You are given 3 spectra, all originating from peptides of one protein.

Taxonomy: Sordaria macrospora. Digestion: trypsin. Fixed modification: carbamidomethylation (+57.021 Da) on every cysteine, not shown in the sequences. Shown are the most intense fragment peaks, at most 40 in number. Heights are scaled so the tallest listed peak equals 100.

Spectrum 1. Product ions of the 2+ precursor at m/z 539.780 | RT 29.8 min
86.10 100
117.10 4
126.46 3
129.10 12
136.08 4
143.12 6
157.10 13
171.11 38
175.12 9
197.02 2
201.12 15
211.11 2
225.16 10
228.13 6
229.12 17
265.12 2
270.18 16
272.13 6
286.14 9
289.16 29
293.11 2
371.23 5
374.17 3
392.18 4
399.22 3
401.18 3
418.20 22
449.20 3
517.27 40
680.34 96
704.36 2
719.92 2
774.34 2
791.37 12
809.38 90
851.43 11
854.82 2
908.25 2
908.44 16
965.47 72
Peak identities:
| m/z | ion |
|---|---|
| 175.12 | y1 |
| 289.16 | y2 |
| 418.20 | y3 |
| 517.27 | y4 |
| 680.34 | y5 |
| 809.38 | y6 |
| 908.44 | y7 |
| 965.47 | y8 |
| 171.11 | b2 |
| 270.18 | b3 |
| 399.22 | b4 |
| 272.13 | y2-NH3 |
| 401.18 | y3-NH3 |
| 791.37 | y6-H2O |
| 143.12 | a2 |
| 371.23 | a4 |
| 129.10 | int GV-CO |
| 157.10 | int GV |
| 201.12 | int VE-CO |
| 211.11 | int VE-H2O |
| 229.12 | int VE |
| 265.12 | int EY-CO |
| 286.14 | int GVE |
| 293.11 | int EY |
| 374.17 | int VEY-H2O |
| 392.18 | int VEY |
| 449.20 | int GVEY |
| 86.10 | immonium L/I |
| 136.08 | immonium Y |
Assignment: IGVEYVENR
Confidence in the match: firm

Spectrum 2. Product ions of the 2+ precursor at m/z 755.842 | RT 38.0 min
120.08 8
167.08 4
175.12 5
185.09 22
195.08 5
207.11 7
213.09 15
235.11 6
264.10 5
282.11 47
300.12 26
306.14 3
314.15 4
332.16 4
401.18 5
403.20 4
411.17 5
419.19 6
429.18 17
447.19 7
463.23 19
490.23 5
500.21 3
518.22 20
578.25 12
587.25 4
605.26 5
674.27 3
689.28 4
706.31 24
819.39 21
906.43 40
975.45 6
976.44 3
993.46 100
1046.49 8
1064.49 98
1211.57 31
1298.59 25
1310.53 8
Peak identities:
| m/z | ion |
|---|---|
| 175.12 | y1 |
| 463.23 | y4 |
| 578.25 | y5 |
| 706.31 | y6 |
| 819.39 | y7 |
| 906.43 | y8 |
| 993.46 | y9 |
| 1064.49 | y10 |
| 1211.57 | y11 |
| 1298.59 | y12 |
| 213.09 | b2 |
| 300.12 | b3 |
| 447.19 | b4 |
| 518.22 | b5 |
| 605.26 | b6 |
| 332.16 | y3-NH3 |
| 689.28 | y6-NH3 |
| 975.45 | y9-H2O |
| 976.44 | y9-NH3 |
| 1046.49 | y10-H2O |
| 195.08 | b2-H2O |
| 282.11 | b3-H2O |
| 429.18 | b4-H2O |
| 500.21 | b5-H2O |
| 587.25 | b6-H2O |
| 674.27 | b7-H2O |
| 185.09 | a2 |
| 419.19 | a4 |
| 490.23 | a5 |
| 207.11 | int SF-CO |
| 235.11 | int SF |
| 306.14 | int SFA |
| 120.08 | immonium F |
Assignment: DPSFASSLQDNSSR
Confidence in the match: firm

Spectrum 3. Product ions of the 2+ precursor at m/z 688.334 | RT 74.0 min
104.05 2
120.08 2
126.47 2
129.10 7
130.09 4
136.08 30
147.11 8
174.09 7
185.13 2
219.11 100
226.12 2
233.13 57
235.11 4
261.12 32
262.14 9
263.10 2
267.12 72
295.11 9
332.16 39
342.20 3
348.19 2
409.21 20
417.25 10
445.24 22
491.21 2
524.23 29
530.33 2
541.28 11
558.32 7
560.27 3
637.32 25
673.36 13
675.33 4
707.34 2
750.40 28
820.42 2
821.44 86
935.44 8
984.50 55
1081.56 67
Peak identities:
| m/z | ion |
|---|---|
| 147.11 | y1 |
| 262.14 | y2 |
| 409.21 | y3 |
| 524.23 | y4 |
| 637.32 | y5 |
| 750.40 | y6 |
| 821.44 | y7 |
| 984.50 | y8 |
| 1081.56 | y9 |
| 541.28 | y9(2+) |
| 295.11 | b2 |
| 129.10 | y1-H2O |
| 130.09 | y1-NH3 |
| 267.12 | a2 |
| 185.13 | int AL |
| 233.13 | int PY-CO |
| 235.11 | int YA |
| 261.12 | int PY |
| 263.10 | int DF |
| 332.16 | int PYA |
| 342.20 | int LID |
| 348.19 | int YAL |
| 445.24 | int PYAL |
| 491.21 | int IDFD |
| 558.32 | int PYALI |
| 673.36 | int PYALID |
| 104.05 | immonium M |
| 120.08 | immonium F |
| 136.08 | immonium Y |
Assignment: YMPYALIDFDK
Confidence in the match: firm

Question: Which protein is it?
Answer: non-specific serine/threonine protein kinase (SMACR_00815, A0A8S8ZXH6).

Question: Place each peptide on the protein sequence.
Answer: YMPYALIDFDK (152-162), IGVEYVENR (278-286), DPSFASSLQDNSSR (630-643).

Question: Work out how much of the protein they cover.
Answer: Residue count: 34 covered of 644 total (5%).